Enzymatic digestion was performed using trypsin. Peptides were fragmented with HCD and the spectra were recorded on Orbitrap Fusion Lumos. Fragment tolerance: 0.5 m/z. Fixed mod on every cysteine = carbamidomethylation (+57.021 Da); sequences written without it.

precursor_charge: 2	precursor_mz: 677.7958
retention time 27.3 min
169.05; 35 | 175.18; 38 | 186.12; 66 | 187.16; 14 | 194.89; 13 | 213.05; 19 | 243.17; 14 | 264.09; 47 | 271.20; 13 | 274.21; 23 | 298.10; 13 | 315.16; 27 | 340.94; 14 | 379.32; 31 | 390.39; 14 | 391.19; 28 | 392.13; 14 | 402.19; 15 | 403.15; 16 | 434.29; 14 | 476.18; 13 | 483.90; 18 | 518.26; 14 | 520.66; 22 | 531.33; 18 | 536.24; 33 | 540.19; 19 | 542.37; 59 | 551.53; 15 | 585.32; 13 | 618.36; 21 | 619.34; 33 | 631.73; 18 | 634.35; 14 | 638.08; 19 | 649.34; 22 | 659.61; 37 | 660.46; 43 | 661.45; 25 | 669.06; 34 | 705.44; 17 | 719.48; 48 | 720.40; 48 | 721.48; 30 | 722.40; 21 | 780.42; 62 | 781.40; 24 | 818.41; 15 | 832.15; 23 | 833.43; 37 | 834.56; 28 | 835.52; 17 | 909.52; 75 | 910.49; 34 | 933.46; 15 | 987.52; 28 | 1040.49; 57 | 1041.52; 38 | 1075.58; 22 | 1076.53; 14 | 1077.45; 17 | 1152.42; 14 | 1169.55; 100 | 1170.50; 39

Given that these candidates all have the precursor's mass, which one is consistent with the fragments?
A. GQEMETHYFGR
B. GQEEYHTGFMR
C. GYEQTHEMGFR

Result: A, GQEMETHYFGR.

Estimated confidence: very strong
Fragment ions: y1 175.18; y3 379.32; y4 542.37; y6 780.42; y7 909.52; y8 1040.49; y9 1169.55; y9²⁺ 585.32; y10²⁺ 649.34; b2 186.12; b3 315.16; b2-NH3 169.05; b3-NH3 298.10; parent-H2O²⁺ 669.06; y6 M+1 781.40; y7 M+1 910.49; y8 M+1 1041.52; y9 M+1 1170.50